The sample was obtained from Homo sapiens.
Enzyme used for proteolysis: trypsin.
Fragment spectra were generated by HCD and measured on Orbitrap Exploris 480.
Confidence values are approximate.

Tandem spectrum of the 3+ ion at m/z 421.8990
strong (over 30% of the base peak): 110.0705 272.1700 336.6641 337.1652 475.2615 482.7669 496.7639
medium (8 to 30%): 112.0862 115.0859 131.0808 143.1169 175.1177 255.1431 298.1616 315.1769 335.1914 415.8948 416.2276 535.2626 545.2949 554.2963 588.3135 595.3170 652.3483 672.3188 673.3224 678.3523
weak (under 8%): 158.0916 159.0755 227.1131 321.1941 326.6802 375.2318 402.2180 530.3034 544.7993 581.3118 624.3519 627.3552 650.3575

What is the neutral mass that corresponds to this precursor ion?
From (m/z − 1.00728) × 3 we get 1262.675 Da.

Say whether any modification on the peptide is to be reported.
None.

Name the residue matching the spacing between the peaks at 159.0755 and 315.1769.
The peaks are 156.1014 apart, matching arginine (R) with residue mass 156.1011.

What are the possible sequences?
ASRPTRPPEPR [0.98]

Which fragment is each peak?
[(272.1700, "y2"), (496.7639, "b9++"), (475.2615, "y8++"), (595.3170, "y5"), (175.1177, "y1"), (335.1914, "b6++"), (588.3135, "y10-NH3++"), (112.0862, "immonium R-NH3"), (652.3483, "b6-NH3"), (416.2276, "prec-NH3+++"), (298.1616, "y5++"), (678.3523, "internal PTRPPE"), (255.1431, "y2-NH3"), (315.1769, "b3"), (415.8948, "prec-H2O+++"), (545.2949, "b10++"), (131.0808, "a2"), (544.7993, "y9-NH3++"), (159.0755, "b2"), (158.0916, "b3++"), (326.6802, "b6-NH3++")]

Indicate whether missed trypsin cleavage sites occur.
None were missed.

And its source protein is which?
La-related protein 1 (LARP1, Q6PKG0), residues 269 to 279.

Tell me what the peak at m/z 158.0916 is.
The peak at m/z 158.0916 is assigned to b3++, which represents the first 3 residues (ASR), charge 2+.